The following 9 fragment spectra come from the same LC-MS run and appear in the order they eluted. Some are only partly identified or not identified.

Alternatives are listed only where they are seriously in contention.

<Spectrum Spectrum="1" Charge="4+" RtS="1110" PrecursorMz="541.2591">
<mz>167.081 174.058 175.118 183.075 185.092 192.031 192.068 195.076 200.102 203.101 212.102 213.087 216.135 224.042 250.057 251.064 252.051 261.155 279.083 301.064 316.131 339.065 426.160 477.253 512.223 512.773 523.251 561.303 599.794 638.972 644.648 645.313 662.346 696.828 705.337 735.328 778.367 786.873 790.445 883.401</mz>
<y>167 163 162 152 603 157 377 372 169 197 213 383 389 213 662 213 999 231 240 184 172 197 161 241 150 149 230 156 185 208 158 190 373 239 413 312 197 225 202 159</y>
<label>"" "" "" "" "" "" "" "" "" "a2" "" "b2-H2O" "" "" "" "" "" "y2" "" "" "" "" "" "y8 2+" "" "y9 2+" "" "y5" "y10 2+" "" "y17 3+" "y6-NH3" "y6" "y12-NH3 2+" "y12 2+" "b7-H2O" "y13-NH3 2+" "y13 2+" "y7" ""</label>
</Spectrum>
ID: ETGSSKYPNC(pam)AYKTTQANK
Confidence in the match: firm
Modified residues: propionamide on C10
Explained intensity: 36%
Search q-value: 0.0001
Source protein: Ribonuclease pancreatic (RNASE1, P61823)
Measured neutral mass: 2161.007 Da

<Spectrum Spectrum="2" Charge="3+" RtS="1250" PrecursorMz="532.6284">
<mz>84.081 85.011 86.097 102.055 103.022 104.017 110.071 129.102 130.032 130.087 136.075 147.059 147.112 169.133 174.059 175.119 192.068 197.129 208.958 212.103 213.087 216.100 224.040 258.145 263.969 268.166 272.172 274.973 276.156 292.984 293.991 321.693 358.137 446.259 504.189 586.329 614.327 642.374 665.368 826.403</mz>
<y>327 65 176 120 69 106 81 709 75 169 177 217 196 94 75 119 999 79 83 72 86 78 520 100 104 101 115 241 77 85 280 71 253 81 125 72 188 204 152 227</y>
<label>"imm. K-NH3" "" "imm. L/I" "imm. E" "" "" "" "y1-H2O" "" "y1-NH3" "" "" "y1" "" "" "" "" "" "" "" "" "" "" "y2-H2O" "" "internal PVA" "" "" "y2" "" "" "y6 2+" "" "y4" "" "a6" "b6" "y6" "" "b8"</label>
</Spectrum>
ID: ALRDSAPDKPVAVEK
Confidence in the match: good
Modified residues: none
Explained intensity: 39%
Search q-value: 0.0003
Source protein: Histone-lysine N-methyltransferase EHMT1 (Ehmt1, Q5DW34)
Measured neutral mass: 1594.863 Da

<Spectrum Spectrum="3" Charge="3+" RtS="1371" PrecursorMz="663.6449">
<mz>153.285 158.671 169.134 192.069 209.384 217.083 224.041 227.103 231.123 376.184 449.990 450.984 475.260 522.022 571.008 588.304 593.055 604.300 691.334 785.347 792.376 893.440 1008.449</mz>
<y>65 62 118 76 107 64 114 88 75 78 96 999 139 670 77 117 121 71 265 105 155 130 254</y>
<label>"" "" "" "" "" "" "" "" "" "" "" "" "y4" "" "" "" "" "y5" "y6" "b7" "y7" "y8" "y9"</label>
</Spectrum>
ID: MPDKSPEPVDTTSETQAR
Confidence in the match: good
Modified residues: none
Explained intensity: 28%
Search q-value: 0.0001
Source protein: Proliferation marker protein Ki-67 (Mki67, E9PVX6)
Measured neutral mass: 1987.913 Da

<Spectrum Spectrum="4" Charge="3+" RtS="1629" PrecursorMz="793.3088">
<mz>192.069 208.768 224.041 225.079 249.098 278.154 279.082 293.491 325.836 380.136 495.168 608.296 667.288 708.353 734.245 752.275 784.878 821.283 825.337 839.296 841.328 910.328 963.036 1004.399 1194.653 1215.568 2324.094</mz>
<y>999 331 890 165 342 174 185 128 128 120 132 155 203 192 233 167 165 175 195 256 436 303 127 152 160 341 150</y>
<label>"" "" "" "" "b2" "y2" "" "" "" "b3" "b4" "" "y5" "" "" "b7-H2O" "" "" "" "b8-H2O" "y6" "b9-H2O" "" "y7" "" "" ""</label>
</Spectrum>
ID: (pyro)-QHMDSSTSAASSSNYC(pam)NQM(ox)MK
Confidence in the match: fair
Alternative assignments: (pyro)-QHMDSSTSAASSSNYC(pam)NQMM(ox)K (speculative)
Source protein: Ribonuclease pancreatic (RNASE1, P61823)
Measured neutral mass: 2376.905 Da

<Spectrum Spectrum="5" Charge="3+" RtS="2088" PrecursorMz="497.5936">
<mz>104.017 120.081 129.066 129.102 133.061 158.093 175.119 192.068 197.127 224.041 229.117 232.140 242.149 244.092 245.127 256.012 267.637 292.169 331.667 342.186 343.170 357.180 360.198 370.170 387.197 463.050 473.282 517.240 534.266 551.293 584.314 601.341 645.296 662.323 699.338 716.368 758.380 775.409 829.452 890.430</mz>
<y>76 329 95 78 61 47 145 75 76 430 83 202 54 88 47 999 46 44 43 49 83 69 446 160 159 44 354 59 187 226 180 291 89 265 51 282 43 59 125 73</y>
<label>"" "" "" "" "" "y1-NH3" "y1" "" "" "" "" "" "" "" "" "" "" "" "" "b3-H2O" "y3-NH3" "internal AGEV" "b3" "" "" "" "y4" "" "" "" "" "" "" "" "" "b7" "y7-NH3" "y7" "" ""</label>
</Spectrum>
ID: LVM(ox)AGEVTNSLGQR
Confidence in the match: good
Modified residues: oxidation on M3
Explained intensity: 25%
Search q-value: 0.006
Source protein: DNA (cytosine-5)-methyltransferase 1 (Dnmt1, P13864)
Measured neutral mass: 1489.759 Da

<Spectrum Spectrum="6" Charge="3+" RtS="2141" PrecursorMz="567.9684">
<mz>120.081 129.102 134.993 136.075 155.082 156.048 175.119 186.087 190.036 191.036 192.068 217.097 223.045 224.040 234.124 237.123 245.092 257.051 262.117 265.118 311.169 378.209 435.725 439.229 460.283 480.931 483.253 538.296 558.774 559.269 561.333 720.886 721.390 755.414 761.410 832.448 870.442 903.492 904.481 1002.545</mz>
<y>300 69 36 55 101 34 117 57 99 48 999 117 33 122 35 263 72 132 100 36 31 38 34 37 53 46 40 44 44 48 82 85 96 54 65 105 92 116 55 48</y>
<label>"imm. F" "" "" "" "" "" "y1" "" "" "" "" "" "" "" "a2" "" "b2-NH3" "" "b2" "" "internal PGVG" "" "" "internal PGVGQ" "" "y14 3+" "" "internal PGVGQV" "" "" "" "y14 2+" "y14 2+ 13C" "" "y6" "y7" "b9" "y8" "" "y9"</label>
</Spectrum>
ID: FNPGVGQVAATDEIKR
Confidence in the match: good
Modified residues: none
Explained intensity: 34%
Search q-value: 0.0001
Source protein: E3 ubiquitin-protein ligase UBR2 (Ubr2, Q6WKZ8)
Measured neutral mass: 1700.883 Da

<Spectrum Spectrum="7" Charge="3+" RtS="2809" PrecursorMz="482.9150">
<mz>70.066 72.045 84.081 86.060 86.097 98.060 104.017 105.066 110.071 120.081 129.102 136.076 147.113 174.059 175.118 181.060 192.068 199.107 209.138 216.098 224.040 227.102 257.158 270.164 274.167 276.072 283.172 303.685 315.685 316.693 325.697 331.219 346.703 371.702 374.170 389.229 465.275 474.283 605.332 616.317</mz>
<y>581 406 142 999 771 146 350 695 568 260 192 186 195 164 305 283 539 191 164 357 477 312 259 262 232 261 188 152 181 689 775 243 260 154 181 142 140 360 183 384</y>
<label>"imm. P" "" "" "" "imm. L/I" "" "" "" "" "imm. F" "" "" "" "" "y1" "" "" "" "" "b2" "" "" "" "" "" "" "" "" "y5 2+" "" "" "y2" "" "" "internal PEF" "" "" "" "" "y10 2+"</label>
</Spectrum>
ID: SQPEFLDAIDRR
Confidence in the match: good
Modified residues: none
Explained intensity: 24%
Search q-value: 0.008
Source protein: Cyclic AMP-dependent transcription factor ATF-6 beta (Atf6b, O35451)
Measured neutral mass: 1445.723 Da

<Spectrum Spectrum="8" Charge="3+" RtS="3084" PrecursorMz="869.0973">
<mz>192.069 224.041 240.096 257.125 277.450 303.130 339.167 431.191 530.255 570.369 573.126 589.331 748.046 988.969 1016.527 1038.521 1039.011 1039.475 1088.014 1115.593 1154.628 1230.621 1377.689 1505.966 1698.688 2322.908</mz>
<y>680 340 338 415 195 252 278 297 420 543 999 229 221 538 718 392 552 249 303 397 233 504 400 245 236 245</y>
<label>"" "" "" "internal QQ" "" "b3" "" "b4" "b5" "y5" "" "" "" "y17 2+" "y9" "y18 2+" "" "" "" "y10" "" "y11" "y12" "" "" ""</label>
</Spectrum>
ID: SSQQVVEQDNLFDVSTEEGPIKR
Confidence in the match: good
Modified residues: none
Explained intensity: 48%
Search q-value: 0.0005
Source protein: Protein RRP5 homolog (Pdcd11, Q6NS46)
Measured neutral mass: 2604.270 Da

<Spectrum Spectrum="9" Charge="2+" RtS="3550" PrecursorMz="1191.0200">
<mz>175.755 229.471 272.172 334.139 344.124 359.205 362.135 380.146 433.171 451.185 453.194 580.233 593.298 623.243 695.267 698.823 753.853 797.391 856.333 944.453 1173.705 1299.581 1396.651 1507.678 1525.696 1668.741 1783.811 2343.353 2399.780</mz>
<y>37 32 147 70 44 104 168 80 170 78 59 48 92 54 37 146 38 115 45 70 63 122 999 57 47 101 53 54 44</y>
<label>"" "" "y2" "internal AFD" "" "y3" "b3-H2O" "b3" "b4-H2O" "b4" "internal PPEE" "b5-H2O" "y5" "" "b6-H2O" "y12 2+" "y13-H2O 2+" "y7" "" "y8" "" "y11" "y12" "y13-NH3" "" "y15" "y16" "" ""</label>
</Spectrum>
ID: ESYAFDGSQPPEEFGFSFSPR
Confidence in the match: firm
Modified residues: none
Explained intensity: 87%
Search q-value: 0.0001
Source protein: HCLS1-associated protein X-1 (Hax1, O35387)
Measured neutral mass: 2380.025 Da

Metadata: The material is from Mus musculus. Recorded for this sample: strain: NIH-3T3; material: fibroblast cells; treatment: retroviral transduction of ARHGAP36-LAP; time: 24 hours after transduction; medium: DMEM with 10% calf serum; extract: LAP tandem affinity purification (anti-GFP and S-protein beads), on-bead digest. Digestion of the proteins employed trypsin.